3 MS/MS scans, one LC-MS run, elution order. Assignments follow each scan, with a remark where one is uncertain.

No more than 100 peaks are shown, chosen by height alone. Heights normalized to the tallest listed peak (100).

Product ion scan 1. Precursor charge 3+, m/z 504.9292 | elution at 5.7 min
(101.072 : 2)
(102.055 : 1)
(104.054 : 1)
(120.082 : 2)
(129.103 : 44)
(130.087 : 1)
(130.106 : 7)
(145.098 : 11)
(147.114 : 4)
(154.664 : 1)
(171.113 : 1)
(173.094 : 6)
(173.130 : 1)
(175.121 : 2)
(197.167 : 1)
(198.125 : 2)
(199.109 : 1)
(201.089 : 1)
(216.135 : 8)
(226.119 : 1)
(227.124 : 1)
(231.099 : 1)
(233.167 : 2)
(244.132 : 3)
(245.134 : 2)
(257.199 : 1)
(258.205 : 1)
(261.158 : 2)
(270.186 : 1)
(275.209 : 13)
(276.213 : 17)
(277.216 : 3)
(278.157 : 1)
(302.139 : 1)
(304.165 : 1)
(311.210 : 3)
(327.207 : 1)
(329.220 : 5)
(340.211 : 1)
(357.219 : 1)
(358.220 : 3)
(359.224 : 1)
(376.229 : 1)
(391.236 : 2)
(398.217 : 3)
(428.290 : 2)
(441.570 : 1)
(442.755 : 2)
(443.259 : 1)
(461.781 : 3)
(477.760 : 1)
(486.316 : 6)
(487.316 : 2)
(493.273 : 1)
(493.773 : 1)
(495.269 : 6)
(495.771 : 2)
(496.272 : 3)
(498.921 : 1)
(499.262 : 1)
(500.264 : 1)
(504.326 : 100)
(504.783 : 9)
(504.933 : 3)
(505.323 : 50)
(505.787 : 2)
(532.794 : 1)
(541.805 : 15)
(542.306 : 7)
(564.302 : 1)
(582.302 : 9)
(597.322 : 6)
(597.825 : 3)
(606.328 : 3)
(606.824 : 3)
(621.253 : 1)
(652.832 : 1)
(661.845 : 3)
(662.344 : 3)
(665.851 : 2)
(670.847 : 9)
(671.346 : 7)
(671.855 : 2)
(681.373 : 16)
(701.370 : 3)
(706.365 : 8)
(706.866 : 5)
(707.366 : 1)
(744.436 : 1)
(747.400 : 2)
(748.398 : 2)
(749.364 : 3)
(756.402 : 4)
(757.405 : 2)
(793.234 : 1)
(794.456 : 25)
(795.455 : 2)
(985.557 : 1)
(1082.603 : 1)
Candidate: TAEEPTKGELRD[-18.0106]GK
Estimated confidence: weak
Close rivals: TAEEPTKGE[-18.0106]LRDGK, very weak
The site of the modification is ambiguous.
Observed mass: 1511.766 Da
Fragment assignments (top candidate): y1 +K at 147.114, y7 at 756.402, y8^2 +K at 442.755, y9 +T at 985.557, y9^2 at 493.273, y10 +P at 1082.603, y10^2 at 541.805, y11^2 +E at 606.328, y12^2 +E at 670.847, y13^2 +A at 706.365, b2 +TA at 173.094, b3 +E at 302.139, b11^2 at 606.824, y1-H2O at 129.103, y1-NH3 at 130.087, y6-H2O at 681.373, y10-H2O^2 at 532.794, y11-H2O^2 at 597.322, y12-H2O^2 at 661.845, a2 at 145.098, prec-H2O^3 at 498.921, prec-NH3^3 at 499.262, prec^3 at 504.933, internal-PTK at 327.207, E immonium at 102.055, y1-H2O+i at 130.106, y8^2+i at 443.259, y9^2+i at 493.773, y10^2+i at 542.306, y11-H2O^2+i at 597.825, y12-H2O^2+i at 662.344, y12^2+i at 671.346, y13^2+i at 706.866, y13^2+2i at 707.366, y7+i at 757.405

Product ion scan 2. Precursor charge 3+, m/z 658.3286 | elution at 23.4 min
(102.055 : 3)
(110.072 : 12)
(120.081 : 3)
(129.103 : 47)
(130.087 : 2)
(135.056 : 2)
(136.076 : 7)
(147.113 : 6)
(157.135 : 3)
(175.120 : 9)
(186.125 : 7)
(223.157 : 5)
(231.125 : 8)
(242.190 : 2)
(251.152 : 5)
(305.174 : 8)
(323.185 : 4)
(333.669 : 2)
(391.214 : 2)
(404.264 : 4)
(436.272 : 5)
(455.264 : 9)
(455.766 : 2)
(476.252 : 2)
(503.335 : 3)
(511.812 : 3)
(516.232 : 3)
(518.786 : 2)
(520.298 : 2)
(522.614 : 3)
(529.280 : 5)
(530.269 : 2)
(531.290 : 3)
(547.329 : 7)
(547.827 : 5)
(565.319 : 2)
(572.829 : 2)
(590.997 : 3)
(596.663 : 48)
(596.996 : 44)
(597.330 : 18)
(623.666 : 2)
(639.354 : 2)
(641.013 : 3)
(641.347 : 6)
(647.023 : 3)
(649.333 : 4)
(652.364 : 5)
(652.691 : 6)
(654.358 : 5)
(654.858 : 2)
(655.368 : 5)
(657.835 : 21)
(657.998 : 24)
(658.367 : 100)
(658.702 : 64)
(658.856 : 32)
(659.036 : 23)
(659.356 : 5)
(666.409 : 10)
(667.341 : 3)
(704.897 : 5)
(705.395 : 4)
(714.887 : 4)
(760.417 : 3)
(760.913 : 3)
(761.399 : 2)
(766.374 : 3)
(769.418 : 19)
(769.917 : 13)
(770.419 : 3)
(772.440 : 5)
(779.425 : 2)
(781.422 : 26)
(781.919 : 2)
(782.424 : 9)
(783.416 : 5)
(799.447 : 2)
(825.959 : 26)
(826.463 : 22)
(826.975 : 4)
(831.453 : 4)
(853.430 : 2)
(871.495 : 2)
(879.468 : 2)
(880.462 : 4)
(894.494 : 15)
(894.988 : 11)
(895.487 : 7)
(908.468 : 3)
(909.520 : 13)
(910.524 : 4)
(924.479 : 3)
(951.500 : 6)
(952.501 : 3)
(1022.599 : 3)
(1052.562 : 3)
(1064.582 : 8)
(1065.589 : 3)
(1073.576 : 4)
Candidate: GGYEHFMLKEIHEQPR via the M+2 peak
Estimated confidence: strong
Observed mass: 1971.964 Da (M+2 peak)
Fragment assignments: y1 +R at 175.120, y4 +EQP at 529.280, y5^2 +H at 333.669, y6 +I at 779.425, y7 +E at 908.468, y8^2 +K at 518.786, E immonium at 102.055, H immonium at 110.072, F immonium at 120.081, Y immonium at 136.076

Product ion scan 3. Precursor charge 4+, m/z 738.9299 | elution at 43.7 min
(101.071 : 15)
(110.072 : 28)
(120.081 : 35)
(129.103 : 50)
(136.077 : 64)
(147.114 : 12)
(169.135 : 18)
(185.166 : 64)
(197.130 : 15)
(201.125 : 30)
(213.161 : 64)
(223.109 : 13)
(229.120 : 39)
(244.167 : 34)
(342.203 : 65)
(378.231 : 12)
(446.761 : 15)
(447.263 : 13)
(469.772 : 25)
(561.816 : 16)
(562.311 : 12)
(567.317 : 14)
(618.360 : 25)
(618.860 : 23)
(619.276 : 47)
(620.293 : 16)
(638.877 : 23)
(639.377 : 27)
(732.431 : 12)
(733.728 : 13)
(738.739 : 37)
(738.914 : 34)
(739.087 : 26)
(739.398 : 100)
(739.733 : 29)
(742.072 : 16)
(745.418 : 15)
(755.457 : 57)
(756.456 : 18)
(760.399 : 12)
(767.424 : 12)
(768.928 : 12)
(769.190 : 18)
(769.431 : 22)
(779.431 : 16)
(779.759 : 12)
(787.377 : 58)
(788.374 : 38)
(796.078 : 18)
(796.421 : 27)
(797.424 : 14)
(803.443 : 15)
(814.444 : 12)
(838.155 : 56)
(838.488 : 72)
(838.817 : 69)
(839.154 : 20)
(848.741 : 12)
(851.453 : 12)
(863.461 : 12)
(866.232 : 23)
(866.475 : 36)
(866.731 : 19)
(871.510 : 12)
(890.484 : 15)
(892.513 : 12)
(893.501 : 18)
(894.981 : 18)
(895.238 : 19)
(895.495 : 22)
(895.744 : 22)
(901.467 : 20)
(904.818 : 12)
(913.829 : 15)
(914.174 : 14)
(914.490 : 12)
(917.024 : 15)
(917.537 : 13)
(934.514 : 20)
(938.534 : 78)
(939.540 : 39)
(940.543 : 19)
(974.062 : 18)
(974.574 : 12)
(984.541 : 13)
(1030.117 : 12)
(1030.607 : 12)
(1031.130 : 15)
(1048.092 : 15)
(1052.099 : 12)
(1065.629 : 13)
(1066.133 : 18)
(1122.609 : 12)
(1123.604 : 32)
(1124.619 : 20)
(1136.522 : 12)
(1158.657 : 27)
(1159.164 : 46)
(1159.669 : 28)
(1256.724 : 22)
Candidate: IVEVPVGEALIGRVVNALGQPID[-18.0106]GKGEIK
Estimated confidence: very weak
Close rivals: IVEVPVGEALIGRVVNALGQPIDGKGE[-18.0106]IK, very weak
The site of the modification is ambiguous.
Observed mass: 2951.690 Da
Fragment assignments (top candidate): y1 +K at 147.114, y9 at 938.534, y9^2 at 469.772, y11 +GQ at 1123.604, y11^2 at 562.311, y18^2 at 917.024, y20^2 +LI at 1030.117, y21^2 +A at 1065.629, y23^2 +GE at 1158.657, y25^2 +PV at 1256.724, y25^3 at 838.155, b2 +IV at 213.161, b3 +E at 342.203, y1-H2O at 129.103, b21-NH3^2 at 1048.092, a2 at 185.166, internal-PVGEAL at 567.317, Q immonium at 101.071, y25^3+i at 838.488, y25^3+2i at 838.817, y25^3+3i at 839.154, y9+i at 939.540, y9+2i at 940.543, y21^2+i at 1066.133, y23^2+i at 1159.164, y23^2+2i at 1159.669

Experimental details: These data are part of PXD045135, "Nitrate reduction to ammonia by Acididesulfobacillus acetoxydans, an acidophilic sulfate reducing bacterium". Taxonomy: Acididesulfobacillus acetoxydans. Conditions of this sample: strain: DSM 29876; material: cells; medium: anoxic basal medium with glycerol and yeast extract; time: mid-exponential phase; treatment: sulfate as electron acceptor (20 mM sulfate). Enzyme: trypsin. Precursors were fragmented using HCD; instrument: Orbitrap Exploris 480.